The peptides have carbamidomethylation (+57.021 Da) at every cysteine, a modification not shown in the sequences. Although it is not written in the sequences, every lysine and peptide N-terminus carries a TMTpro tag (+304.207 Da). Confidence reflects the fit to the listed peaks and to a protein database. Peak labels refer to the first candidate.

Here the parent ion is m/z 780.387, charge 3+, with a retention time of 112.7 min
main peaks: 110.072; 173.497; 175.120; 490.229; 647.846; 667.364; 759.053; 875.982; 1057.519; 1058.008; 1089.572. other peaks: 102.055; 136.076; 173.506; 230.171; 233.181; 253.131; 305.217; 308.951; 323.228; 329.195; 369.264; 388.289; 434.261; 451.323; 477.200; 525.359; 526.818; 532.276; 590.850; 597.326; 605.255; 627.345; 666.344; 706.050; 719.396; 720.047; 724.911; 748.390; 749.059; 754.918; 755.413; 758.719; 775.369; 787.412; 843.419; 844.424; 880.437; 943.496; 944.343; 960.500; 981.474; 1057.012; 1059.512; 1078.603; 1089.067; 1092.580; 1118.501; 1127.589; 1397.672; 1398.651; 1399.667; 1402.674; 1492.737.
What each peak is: {"102.055": "immonium E", "136.076": "immonium Y", "175.120": "y1", "305.217": "tag ion", "329.195": "y3", "434.261": "b1", "597.326": "b2", "647.846": "y9^2+", "755.413": "a3", "759.053": "precursor-64^3+", "981.474": "b5-64", "1078.603": "y7"}
Rank 1: EYWM[+15.9949]DSEGEMKPGR (probable, 90%)
Modified residues: oxidation on M4
Theoretical neutral mass: 2338.1219 Da
Intensity explained: 29%
Cleavages seen: 6 of 13
From protein: Activated RNA polymerase II transcriptional coactivator p15 (Sub1, P11031)
Stretches of unproven order: W3-D5, S6-E7, G8-K11, P12-G13

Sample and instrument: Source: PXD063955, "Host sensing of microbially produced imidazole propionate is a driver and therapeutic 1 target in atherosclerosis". Species of origin: Mus musculus. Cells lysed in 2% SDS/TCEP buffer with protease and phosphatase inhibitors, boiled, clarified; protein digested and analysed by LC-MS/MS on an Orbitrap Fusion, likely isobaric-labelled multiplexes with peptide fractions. Enzyme: trypsin. Instrument = Orbitrap Fusion; fragmentation = HCD.